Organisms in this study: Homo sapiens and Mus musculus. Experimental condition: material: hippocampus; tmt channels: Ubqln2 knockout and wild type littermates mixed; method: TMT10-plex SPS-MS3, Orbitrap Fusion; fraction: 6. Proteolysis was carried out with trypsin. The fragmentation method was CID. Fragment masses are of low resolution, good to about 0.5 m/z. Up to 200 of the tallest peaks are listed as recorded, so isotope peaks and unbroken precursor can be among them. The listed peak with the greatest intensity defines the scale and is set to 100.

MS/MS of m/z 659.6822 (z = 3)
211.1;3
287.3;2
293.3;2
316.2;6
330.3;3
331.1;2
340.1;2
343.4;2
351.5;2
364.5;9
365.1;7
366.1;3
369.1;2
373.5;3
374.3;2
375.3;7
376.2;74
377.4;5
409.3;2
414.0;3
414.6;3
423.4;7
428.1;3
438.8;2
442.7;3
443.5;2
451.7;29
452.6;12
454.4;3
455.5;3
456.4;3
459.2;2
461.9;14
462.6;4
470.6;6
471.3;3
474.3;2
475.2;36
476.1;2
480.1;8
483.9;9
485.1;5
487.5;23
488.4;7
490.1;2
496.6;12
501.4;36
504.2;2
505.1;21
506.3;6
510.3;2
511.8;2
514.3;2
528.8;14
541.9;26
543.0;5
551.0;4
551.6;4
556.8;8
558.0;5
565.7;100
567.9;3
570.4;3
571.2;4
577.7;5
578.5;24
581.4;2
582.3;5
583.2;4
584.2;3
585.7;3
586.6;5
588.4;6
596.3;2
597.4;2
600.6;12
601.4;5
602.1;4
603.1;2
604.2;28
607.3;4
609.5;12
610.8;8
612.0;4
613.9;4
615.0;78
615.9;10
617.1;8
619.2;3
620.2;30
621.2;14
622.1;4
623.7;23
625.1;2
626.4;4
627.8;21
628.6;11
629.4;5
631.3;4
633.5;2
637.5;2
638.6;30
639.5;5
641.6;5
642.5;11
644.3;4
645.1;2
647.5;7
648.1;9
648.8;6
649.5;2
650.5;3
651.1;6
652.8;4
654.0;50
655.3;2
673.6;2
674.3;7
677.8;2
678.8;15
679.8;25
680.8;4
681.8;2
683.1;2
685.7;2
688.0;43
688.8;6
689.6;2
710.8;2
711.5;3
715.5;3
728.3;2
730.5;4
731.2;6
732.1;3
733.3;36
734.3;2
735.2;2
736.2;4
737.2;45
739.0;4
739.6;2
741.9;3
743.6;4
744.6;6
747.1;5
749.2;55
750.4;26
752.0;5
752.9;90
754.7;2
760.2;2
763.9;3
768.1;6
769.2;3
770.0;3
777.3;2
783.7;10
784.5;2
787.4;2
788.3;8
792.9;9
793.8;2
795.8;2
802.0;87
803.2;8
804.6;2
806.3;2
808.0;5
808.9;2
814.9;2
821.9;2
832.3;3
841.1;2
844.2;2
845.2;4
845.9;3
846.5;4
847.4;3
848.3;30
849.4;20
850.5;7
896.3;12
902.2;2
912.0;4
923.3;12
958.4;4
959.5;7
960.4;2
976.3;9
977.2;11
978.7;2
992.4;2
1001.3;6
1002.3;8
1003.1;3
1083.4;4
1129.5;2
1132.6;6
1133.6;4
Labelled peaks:
y1	376.2
y2	505.1
y3	620.2
y4	749.2
y5	848.3
y6	976.3
b6(2+)	451.7
b7(2+)	501.4
b8	1129.5
b8(2+)	565.7
b9(2+)	615.0
b10(2+)	679.8
b11(2+)	737.2
a3	631.3
y2 iso1	506.3
y3 iso1	621.2
y5 iso1	849.4
Plausible peptides:
#1 (+229.16)-EYHSVGVQVEDEK(+229.16) (very strong)
Chemical formula: C81[13C]8H139N19[15N]2O29
Calculated mass: 1976.0257 Da
Mass error: -0.5 ppm
Share of listed intensity explained: 31%
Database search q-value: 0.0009
Order not fixed by the main ion series: E1-G6